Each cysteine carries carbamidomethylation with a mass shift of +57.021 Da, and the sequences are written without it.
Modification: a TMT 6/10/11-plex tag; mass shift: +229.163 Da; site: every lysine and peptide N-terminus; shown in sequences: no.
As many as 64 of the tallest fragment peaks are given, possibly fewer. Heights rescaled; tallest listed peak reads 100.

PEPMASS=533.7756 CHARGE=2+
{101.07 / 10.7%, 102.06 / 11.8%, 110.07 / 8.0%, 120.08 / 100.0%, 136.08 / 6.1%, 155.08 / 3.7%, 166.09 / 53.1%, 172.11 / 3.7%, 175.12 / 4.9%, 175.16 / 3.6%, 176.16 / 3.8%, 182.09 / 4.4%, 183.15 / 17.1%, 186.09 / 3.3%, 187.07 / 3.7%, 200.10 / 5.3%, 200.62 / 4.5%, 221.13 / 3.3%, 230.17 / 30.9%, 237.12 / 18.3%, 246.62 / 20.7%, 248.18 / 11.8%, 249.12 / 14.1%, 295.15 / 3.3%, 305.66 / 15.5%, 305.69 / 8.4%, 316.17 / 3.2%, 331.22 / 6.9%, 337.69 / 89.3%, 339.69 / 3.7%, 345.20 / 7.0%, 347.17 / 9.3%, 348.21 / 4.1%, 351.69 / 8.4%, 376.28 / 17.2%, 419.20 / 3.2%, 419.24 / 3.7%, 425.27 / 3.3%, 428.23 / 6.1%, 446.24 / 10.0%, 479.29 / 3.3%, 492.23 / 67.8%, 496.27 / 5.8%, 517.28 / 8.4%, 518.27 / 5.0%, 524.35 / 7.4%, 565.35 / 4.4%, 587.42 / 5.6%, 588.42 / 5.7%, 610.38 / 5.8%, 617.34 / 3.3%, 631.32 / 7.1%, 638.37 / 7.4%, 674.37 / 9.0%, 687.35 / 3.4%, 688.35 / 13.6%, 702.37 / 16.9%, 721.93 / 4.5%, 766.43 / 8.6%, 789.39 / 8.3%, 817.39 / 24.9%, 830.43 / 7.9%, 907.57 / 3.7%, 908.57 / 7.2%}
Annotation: y1 at 166.09 | y2 at 237.12 | b1 at 345.20 | b2 at 492.23 | b4 at 702.37 | b5 at 830.43 | y3-18 at 347.17 | b2-64 at 428.23 | b4-64 at 638.37 | b5-64 at 766.43 | a4 at 674.37 | Imm-Q at 101.07 | Imm-F at 120.08 | intact tag at 230.17
Peptide: DM[Oxidation]PIQAF
Probability correct: 0.99
Molecular formula: C45[13C]4H76N9[15N]O14S
Mass error: -0.1 ppm
Cleavages seen: 5 of 6
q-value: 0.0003
Taxon: Bos taurus
Order taken from the database: P3-I4

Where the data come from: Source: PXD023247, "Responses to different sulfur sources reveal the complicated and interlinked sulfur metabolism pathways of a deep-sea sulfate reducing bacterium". Biological source: Oceanidesulfovibrio marinus. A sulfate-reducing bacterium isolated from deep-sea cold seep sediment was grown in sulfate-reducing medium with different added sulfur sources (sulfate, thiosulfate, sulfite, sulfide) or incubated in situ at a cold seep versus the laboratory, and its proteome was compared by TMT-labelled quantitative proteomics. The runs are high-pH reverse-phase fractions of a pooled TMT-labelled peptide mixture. Experimental condition: run type: fraction series; strain: CS1; material: cells. Proteolysis was carried out with trypsin. MS/MS on Q Exactive Plus, fragmentation by HCD.